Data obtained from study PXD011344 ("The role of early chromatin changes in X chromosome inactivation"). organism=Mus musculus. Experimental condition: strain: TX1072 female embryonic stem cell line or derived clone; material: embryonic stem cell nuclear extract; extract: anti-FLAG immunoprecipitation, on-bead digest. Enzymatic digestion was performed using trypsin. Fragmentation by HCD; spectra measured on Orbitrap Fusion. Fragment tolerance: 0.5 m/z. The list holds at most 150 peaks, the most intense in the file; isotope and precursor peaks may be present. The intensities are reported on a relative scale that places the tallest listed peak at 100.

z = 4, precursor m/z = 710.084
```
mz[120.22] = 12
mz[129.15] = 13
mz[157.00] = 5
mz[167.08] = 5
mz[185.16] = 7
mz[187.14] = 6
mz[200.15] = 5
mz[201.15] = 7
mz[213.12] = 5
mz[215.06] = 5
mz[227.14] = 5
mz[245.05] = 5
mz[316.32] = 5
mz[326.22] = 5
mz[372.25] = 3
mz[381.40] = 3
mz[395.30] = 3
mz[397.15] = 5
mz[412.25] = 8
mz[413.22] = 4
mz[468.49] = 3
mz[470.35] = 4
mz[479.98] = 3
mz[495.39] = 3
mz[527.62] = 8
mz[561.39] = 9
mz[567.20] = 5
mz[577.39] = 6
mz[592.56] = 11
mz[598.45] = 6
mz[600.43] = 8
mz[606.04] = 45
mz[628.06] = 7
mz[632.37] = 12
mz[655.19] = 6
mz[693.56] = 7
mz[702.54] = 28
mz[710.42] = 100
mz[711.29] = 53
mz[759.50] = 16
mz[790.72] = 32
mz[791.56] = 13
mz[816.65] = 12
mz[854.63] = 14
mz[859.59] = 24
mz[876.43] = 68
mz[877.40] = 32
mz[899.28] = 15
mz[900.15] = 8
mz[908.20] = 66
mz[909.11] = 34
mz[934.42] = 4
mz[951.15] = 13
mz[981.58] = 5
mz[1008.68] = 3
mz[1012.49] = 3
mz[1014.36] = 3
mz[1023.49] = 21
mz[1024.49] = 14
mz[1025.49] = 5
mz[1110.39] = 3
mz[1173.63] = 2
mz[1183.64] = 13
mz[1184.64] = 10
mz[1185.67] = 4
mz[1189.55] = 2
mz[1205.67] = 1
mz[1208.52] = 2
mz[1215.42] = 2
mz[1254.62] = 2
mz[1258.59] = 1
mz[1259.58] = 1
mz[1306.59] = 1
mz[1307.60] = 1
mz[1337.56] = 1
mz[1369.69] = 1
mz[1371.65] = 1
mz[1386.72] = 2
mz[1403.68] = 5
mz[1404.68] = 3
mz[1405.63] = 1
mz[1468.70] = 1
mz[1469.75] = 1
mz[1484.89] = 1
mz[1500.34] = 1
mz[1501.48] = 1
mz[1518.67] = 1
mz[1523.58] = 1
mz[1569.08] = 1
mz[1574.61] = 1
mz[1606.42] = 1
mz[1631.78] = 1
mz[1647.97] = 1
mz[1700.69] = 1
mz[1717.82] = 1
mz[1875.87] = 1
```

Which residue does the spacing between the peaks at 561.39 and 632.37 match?
A difference of 70.98 is observed; it matches alanine (A), residue mass 71.04.

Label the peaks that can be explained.
600.43 y5, 1014.36 y8, 1403.68 y11, 702.54 y11++, 759.50 y12++, 1717.82 y14, 859.59 y14++, 908.20 y15++, 606.04 y15+++, 981.58 y16++, 561.39 b4, 632.37 b5, 381.40 b6++, 876.43 b7, 1023.49 b8, 372.25 y3-NH3, 1386.72 y11-NH3, 1189.55 b10-H2O, 129.15 a1 or y1-H2O, 899.28 y15-H2O++ or y15-NH3++, 120.22 imm(F), 877.40 b7 isotope, 1024.49 b8 isotope, 1404.68 y11 isotope

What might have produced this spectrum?
RQFEAEDFPSLNPEYEREPNQNK, confident

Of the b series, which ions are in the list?
b4, b5, b6, b7 and b8.

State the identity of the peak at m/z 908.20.
m/z 908.20 is identified as y15++, representing the last 15 residues (PSLNPEYEREPNQNK), charge 2+.

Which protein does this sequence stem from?
Vasculin (Gpbp1, Q6NXH3), residues 130 to 152; it is shared, with other genes numbering 1.